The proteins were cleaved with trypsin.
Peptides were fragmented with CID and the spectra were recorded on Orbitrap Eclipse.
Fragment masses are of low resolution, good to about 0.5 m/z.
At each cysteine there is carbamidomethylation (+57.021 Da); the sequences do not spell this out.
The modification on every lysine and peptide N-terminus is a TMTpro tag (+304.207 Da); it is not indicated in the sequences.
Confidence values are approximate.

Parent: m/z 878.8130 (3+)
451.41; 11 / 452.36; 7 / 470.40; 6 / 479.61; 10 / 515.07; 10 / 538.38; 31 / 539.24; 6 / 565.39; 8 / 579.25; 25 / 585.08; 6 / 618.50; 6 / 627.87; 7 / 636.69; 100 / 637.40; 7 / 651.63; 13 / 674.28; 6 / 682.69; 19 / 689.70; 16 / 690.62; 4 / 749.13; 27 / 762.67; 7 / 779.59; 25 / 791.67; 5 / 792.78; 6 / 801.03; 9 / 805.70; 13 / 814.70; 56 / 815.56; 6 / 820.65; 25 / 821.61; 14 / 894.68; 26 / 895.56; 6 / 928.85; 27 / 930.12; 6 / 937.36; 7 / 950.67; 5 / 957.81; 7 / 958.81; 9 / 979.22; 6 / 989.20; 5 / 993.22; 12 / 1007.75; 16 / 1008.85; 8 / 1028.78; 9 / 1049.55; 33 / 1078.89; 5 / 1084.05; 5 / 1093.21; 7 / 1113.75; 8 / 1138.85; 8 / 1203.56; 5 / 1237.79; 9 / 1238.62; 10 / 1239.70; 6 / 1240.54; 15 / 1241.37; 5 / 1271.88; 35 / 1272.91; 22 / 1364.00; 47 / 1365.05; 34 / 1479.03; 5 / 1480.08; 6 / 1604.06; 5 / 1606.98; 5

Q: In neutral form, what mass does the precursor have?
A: 2633.417 Da, i.e. (m/z − 1.00728) × 3.

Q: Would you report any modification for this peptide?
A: No, there is none to report.

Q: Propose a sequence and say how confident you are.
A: SILAMHAQDPQMLDQLSK, 99%

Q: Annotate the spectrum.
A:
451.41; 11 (y1) / 452.36; 7 (unknown) / 470.40; 6 (unknown) / 479.61; 10 (b6++) / 515.07; 10 (b7++) / 538.38; 31 (y2) / 539.24; 6 (y2 M+1) / 565.39; 8 (unknown) / 579.25; 25 (b8++) / 585.08; 6 (unknown) / 618.50; 6 (b3) / 627.87; 7 (unknown) / 636.69; 100 (b9++) / 637.40; 7 (unknown) / 651.63; 13 (y3) / 674.28; 6 (unknown) / 682.69; 19 (y9++) / 689.70; 16 (b4) / 690.62; 4 (b4 M+1) / 749.13; 27 (b11++) / 762.67; 7 (y4-NH3) / 779.59; 25 (y4) / 791.67; 5 (unknown) / 792.78; 6 (unknown) / 801.03; 9 (unknown) / 805.70; 13 (b12-H2O++) / 814.70; 56 (b12++) / 815.56; 6 (unknown) / 820.65; 25 (b5) / 821.61; 14 (b5 M+1) / 894.68; 26 (y5) / 895.56; 6 (y5 M+1) / 928.85; 27 (b14++) / 930.12; 6 (unknown) / 937.36; 7 (unknown) / 950.67; 5 (unknown) / 957.81; 7 (b6) / 958.81; 9 (unknown) / 979.22; 6 (unknown) / 989.20; 5 (unknown) / 993.22; 12 (unknown) / 1007.75; 16 (y6) / 1008.85; 8 (y6 M+1) / 1028.78; 9 (b7) / 1049.55; 33 (unknown) / 1078.89; 5 (unknown) / 1084.05; 5 (unknown) / 1093.21; 7 (unknown) / 1113.75; 8 (unknown) / 1138.85; 8 (unknown) / 1203.56; 5 (unknown) / 1237.79; 9 (unknown) / 1238.62; 10 (unknown) / 1239.70; 6 (unknown) / 1240.54; 15 (unknown) / 1241.37; 5 (unknown) / 1271.88; 35 (b9) / 1272.91; 22 (b9 M+1) / 1364.00; 47 (y9) / 1365.05; 34 (y9 M+1) / 1479.03; 5 (unknown) / 1480.08; 6 (unknown) / 1604.06; 5 (unknown) / 1606.98; 5 (y11)

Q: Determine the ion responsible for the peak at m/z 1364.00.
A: The ion at m/z 1364.00 is y9, corresponding to the last 9 residues (PQMLDQLSK), charge 1+.

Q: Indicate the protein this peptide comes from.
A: LIM domain-binding protein 1 (LDB1, Q86U70), residues 211 to 228.

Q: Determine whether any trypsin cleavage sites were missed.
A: No.